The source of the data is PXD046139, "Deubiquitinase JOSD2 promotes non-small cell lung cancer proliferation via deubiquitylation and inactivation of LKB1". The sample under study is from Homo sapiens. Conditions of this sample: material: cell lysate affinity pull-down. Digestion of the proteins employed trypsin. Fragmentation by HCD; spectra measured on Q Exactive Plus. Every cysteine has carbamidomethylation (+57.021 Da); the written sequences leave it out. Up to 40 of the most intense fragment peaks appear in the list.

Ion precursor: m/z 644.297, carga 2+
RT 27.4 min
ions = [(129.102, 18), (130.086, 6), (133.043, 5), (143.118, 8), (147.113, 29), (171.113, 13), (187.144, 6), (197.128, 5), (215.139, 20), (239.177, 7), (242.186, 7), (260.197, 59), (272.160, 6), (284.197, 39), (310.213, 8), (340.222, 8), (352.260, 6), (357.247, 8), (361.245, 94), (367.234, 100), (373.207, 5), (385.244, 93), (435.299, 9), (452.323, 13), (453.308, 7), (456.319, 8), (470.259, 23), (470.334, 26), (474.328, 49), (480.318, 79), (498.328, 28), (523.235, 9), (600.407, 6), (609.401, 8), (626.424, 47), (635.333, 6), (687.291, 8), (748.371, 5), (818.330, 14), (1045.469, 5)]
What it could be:
* LECHFMPPEK - probable
Formula: C57H86N14O16S2
Share of listed intensity explained: 16%
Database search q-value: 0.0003
Protein's organism: Homo sapiens
Precursor neutral mass: 1286.579 Da
Peak identities:
ion	m/z
y1-H2O+	129.102
y1-NH3+	130.086
imm(C(cam))	133.043
y1+	147.113
a2+	215.139
y3+	373.207
y4+	470.259
y8++	523.235
b5+	687.291
y6+	748.371
b6+	818.330
y8+	1045.469